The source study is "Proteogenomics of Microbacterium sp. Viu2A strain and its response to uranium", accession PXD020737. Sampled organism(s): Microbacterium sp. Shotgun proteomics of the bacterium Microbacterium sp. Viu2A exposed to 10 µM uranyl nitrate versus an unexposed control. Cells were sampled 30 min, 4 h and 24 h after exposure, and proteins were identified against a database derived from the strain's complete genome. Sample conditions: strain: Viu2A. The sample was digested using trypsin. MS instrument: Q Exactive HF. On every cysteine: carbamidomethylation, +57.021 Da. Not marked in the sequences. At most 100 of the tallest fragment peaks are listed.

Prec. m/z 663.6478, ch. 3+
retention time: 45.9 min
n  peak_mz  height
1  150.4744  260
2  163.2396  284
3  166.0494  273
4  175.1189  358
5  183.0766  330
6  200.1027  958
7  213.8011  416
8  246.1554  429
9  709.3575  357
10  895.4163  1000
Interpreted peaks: y1 at 175.1189 | b2-NH3 at 183.0766 | b2 at 200.1027 | y2 at 246.1554 | y13 2+ at 709.3575 | y17 2+ at 895.4163
Peptide matches:
- AQGEADALRSQAEAESEAR - toss-up, 60%
- another sequence or form - toss-up, 40%